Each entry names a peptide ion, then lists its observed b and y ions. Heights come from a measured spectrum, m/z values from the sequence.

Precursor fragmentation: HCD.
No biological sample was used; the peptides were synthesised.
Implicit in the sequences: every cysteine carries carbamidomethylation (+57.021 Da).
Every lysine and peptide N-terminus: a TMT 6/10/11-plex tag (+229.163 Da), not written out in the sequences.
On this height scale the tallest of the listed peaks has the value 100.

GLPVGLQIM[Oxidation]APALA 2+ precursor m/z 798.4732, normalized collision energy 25
203.14	10	y2
274.18	3	y3
371.23	100	y4
400.28	22	b2
442.27	27	y5
589.30	7	y6
596.40	16	b4
653.42	13	b5
702.39	4	y7
766.50	36	b6
830.44	2	y8
894.56	47	b7
1007.65	35	b8
1154.68	37	b9
1225.72	81	b10
1393.81	2	b12

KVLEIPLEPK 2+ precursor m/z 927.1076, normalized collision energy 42
376.28	25	y1
473.33	100	y2
521.36	8	b5^2+
584.36	11	y8^2+
587.43	53	b1
602.37	10	y3
686.50	29	b2
715.46	2	y4
799.58	22	b3
812.51	27	y5
925.59	2	y6
928.62	77	b4
1041.71	26	b5
1251.84	3	b7
1380.89	5	b8

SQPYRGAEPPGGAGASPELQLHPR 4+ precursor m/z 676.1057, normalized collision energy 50
175.12	37	y1
205.12	2	y3^2+
272.17	60	y2
317.20	19	b1
383.21	2	y10^3+
409.23	19	y3
431.24	6	b5^2+
445.26	39	b2
459.75	5	b6^2+
495.27	17	b7^2+
522.31	21	y4
542.31	1	b3
559.79	100	b8^2+
608.32	51	b9^2+
650.37	19	y5
656.85	5	b10^2+
685.36	16	b11^2+
705.38	9	b4
713.87	42	b12^2+
749.39	12	b13^2+
763.46	24	y6
777.90	16	b14^2+
813.42	3	b15^2+
892.50	17	y7
989.55	21	y8
1026.52	1	b19^2+
1076.58	4	y9
1118.58	18	b8
1215.63	2	b9
1426.73	2	b12